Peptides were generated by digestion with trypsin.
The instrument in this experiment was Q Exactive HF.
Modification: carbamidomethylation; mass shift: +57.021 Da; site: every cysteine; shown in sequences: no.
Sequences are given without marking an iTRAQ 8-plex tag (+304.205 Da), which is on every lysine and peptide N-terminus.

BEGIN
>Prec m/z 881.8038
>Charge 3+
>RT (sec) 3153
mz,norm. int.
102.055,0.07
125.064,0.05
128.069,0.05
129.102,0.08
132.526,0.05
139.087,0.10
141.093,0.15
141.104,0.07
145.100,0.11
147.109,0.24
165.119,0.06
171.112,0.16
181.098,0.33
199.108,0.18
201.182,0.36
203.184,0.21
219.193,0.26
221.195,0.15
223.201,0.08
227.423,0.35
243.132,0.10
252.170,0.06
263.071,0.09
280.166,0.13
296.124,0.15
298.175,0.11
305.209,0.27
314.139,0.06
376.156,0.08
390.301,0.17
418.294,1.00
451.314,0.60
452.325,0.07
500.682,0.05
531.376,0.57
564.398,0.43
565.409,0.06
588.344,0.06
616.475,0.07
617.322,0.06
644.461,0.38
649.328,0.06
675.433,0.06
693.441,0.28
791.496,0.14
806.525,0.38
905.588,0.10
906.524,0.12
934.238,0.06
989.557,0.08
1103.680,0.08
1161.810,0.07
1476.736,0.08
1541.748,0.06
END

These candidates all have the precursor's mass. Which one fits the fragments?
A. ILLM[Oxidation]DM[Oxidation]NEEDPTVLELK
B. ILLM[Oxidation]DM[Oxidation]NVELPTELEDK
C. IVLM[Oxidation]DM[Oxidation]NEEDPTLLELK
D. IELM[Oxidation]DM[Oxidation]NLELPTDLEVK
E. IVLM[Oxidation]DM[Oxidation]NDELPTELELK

Option A: ILLM[Oxidation]DM[Oxidation]NEEDPTVLELK.

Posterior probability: 0.99
Fragment matches:
- 102.055: imm(E)
- 171.112: internal PT-CO
- 181.098: internal PT-H2O
- 199.108: internal PT
- 243.132: internal LE
- 280.166: internal PTV-H2O
- 298.175: internal PTV
- 305.209: tag ion
- 390.301: a1
- 418.294: b1
- 451.314: y1
- 531.376: b2
- 564.398: y2
- 644.461: b3
- 675.433: y3-H2O
- 693.441: y3
- 791.496: b4
- 806.525: y4
- 905.588: y5
- 906.524: b5
- 989.557: b6-CH4SO
- 1103.680: y7